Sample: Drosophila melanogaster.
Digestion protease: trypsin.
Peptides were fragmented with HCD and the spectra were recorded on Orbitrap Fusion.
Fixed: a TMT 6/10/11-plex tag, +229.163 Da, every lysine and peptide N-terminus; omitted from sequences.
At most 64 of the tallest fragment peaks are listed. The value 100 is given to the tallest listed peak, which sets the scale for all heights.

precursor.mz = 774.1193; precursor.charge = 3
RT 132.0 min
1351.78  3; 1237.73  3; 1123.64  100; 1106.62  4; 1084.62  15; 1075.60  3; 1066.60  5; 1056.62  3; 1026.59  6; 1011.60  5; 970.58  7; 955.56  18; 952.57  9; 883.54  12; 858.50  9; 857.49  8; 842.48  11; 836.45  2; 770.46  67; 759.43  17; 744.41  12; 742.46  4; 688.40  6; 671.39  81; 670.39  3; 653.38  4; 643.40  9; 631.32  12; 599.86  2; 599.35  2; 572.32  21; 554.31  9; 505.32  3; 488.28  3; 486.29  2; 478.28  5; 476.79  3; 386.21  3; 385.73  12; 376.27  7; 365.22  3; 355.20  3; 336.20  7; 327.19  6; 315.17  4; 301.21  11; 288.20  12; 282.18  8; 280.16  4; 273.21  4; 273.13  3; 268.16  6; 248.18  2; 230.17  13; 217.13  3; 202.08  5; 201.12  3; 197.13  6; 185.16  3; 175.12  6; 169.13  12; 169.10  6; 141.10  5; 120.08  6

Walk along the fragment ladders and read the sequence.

A precursor at m/z 774.1193 with charge 3+ means a neutral mass of 2319.336 Da.

y series | from C-terminus | start H2O + H+ (19.018):
y1 175.12: +156.10 = R
y2 288.20: +113.08 = L/I
y4 488.28: +200.08 = a mass that would fit A + E, or C + P
y6 688.40: +200.12 = a mass that would fit L/I + S, or T + V
y7 759.43: +71.03 = A
y8 858.50: +99.07 = V
y9 955.56: +97.06 = P
y10 1026.59: +71.03 = A
y11 1123.64: +97.05 = P
MH+ - last y ion: 1196.70 = unidentified residues

The b-ion series, read from the N-terminus, with a start of 1.007 (one proton):
b1 301.21: +300.20 = A with the terminal +229.16
b? 572.32: +271.11 = a mass that would fit D + R
b? 671.39: +99.07 = V
b? 770.46: +99.07 = V
b? 883.54: +113.08 = L/I
b? 970.58: +87.04 = S
b? 1084.62: +114.04 = N

From b 1084.62, y 1123.64 and the neutral mass: 113.09 = L/I

Sequence with mass gaps: A<271.11>VVLSNLPAPVA<200.12><200.08>LR. Read L as L or I.

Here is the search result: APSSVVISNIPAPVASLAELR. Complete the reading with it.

271.11: PSS, 271.117 by calculation
200.12: SL, 200.116 by calculation
200.08: AE, 200.080 by calculation
Total: 2319.336 Da calculated, 2319.336 Da from the precursor.

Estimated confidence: 99%
Assignments:
141.10  int PA-CO
169.10  int PA
169.13  int PV-CO
175.12  y1
197.13  int PV
201.12  int IS
202.08  int SN
230.17  tag ion
268.16  int APV
273.21  a1
282.18  int IPA
288.20  y2
301.21  b1
315.17  int ISN
355.20  int PVAS
365.22  int PAPV
478.28  y9++
488.28  y4
554.31  b4-H2O
572.32  b4
643.40  a5
653.38  b5-H2O
670.39  y6-H2O
671.39  b5
688.40  y6
742.46  a6
759.43  y7
770.46  b6
858.50  y8
883.54  b7
952.57  b8-H2O
955.56  y9
970.58  b8
1026.59  y10
1056.62  a9
1066.60  b9-H2O
1084.62  b9
1106.62  y11-NH3
1123.64  y11